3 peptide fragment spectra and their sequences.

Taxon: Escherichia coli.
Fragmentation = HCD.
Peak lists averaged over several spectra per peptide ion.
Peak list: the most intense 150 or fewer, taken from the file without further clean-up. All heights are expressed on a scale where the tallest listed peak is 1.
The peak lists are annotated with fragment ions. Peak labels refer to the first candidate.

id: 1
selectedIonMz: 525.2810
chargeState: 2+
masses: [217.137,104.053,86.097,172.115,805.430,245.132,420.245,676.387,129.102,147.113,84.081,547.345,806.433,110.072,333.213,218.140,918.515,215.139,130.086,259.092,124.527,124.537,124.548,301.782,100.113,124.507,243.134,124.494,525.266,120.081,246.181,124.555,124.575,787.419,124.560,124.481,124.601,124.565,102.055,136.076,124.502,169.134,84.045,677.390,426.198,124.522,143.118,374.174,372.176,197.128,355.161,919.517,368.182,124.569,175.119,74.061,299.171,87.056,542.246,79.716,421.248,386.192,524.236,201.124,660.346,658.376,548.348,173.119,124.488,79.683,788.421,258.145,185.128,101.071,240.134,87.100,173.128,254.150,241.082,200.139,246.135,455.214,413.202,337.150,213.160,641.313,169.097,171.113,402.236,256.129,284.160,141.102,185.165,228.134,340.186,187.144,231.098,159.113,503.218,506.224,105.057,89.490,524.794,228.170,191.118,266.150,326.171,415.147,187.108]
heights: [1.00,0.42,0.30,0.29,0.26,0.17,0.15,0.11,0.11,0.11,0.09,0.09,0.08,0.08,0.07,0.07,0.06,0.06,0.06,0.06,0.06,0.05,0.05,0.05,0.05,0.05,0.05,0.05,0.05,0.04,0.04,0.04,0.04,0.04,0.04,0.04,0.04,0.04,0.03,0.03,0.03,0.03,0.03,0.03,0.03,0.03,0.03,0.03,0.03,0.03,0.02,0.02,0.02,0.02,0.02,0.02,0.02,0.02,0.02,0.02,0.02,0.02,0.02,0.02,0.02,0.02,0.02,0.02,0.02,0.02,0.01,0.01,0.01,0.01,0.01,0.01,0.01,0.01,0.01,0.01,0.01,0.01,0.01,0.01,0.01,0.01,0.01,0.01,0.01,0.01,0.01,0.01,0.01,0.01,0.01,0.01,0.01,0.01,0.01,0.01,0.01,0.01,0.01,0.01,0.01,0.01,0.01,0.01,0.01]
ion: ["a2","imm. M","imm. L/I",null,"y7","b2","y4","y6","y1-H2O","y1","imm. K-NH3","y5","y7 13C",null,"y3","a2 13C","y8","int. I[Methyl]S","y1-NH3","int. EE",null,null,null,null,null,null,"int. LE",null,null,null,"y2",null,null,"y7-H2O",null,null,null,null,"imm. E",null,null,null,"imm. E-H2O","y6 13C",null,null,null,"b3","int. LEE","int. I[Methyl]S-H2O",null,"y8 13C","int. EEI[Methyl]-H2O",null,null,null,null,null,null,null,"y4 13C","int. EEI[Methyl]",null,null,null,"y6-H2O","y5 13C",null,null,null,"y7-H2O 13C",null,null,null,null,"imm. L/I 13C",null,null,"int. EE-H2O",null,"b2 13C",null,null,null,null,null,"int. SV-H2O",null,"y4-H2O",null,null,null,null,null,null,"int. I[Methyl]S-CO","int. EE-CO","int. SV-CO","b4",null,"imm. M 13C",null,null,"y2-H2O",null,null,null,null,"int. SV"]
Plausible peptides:
1. MLEEI[Methyl]SSVK	confident, 99%
Chemical formula: C45H80N10O16S
From protein: Citrate synthase (gltA, P0ABH7)

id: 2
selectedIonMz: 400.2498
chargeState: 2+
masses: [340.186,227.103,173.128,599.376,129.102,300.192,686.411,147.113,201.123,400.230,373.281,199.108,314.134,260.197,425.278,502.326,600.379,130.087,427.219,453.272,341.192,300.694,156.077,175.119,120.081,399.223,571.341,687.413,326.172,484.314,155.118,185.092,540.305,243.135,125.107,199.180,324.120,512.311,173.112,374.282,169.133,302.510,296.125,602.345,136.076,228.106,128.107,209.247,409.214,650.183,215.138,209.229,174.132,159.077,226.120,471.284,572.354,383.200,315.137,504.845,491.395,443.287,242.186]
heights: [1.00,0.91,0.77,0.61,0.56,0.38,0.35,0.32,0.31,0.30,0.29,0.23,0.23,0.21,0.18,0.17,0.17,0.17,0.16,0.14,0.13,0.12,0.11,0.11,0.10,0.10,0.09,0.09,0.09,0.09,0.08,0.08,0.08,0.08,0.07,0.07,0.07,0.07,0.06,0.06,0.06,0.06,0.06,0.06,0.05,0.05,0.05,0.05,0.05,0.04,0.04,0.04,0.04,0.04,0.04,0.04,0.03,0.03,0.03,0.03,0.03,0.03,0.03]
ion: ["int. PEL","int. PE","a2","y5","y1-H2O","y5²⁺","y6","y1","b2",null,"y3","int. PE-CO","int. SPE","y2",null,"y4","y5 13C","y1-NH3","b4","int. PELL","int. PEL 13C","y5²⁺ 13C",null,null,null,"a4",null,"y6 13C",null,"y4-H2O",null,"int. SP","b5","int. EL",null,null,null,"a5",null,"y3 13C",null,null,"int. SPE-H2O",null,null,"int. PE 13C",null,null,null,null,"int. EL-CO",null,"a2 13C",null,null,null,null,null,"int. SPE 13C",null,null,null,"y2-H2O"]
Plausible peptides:
1. ISPELLK	confident, 99%
Chemical formula: C37H66N8O11
From protein: L-fucose mutarotase (fucU, P0AEN8)

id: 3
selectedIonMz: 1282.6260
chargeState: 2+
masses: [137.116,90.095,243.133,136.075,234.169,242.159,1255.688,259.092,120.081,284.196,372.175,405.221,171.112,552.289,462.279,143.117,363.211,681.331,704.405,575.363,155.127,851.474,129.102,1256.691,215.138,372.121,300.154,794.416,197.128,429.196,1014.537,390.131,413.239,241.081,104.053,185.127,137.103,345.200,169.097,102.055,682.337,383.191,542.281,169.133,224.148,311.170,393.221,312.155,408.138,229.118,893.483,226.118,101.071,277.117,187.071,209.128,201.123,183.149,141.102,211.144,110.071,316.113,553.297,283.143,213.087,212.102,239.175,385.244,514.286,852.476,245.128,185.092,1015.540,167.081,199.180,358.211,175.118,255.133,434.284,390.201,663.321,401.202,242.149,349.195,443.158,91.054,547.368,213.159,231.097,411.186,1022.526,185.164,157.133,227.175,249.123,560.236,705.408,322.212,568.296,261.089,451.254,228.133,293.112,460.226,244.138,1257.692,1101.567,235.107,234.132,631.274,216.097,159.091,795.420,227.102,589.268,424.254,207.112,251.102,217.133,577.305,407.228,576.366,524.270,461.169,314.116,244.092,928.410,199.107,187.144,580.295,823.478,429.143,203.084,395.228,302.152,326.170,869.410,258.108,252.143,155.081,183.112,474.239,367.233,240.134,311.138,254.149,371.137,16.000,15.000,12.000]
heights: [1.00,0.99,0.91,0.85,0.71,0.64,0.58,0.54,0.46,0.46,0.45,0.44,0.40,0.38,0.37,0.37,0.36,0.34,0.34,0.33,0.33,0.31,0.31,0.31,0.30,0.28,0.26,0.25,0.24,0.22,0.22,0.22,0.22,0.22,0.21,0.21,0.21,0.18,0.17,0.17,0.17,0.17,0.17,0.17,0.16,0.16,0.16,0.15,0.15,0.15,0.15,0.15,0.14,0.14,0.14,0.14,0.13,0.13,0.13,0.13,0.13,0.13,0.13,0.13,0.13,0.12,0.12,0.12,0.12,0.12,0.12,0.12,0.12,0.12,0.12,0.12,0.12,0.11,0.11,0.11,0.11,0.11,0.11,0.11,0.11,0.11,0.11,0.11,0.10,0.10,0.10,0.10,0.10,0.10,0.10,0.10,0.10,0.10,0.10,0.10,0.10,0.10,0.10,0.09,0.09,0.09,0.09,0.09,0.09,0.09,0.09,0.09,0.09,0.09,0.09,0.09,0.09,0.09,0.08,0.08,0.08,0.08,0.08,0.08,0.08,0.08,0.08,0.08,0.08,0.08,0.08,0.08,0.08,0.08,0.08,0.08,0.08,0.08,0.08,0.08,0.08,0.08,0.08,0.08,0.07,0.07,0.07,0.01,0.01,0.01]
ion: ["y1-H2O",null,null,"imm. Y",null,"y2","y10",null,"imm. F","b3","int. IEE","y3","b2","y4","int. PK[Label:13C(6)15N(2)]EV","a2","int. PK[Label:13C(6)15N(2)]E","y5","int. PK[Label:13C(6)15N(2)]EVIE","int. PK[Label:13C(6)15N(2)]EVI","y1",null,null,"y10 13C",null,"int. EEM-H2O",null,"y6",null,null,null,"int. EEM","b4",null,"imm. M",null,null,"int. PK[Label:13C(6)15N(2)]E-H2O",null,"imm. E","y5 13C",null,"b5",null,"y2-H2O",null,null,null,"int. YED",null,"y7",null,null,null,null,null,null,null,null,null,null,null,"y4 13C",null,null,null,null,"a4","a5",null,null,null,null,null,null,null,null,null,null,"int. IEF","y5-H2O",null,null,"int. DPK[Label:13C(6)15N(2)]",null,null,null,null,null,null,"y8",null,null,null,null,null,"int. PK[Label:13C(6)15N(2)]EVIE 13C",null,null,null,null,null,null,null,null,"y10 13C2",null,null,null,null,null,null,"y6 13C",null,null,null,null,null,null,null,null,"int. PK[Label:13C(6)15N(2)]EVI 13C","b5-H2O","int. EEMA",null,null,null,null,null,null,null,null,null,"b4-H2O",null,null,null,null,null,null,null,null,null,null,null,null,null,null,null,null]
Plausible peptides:
1. GLIEEMASAYEDPK[Label:13C(6)15N(2)]EVIEFYSK[Label:13C(6)15N(2)]	confident, 99%
Chemical formula: C103[13C]12H174N20[15N]4O39S
From protein: Trigger factor (tig, P0A850)